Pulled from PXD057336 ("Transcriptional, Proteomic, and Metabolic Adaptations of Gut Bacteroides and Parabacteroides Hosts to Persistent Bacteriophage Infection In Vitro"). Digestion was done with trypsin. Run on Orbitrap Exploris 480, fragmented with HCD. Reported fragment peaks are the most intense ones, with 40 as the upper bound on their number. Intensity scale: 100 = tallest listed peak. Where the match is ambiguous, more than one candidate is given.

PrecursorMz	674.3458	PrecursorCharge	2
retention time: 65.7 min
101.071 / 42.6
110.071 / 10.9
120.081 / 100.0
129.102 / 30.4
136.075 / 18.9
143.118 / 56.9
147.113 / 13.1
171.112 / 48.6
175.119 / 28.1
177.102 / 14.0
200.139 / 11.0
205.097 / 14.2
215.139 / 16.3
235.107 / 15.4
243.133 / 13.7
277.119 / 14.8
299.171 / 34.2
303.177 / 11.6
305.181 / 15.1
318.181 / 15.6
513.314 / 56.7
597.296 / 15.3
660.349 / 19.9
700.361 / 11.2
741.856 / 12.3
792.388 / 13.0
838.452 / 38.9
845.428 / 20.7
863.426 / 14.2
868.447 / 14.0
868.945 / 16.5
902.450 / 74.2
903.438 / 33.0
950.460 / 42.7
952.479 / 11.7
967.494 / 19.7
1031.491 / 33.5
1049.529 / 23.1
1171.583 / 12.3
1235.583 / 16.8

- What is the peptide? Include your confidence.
  - GLQVSAQDMITGK: probable, 90%

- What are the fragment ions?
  {"Q immonium": 101.071, "y1-H2O": 129.102, "a2": 143.118, "y1": 147.113, "b2": 171.112, "b3": 299.171, "y3": 305.181, "y7": 792.388, "y8": 863.426, "y9": 950.460, "y10": 1049.529}
Probably mixed in: IGFEGGQM(ox)PIQR [z=2] - y1 175.119, y2 303.177, b3 318.181, y4 513.314, y5 660.349, y7 845.428, y8 902.450, y9 1031.491, y11 1235.583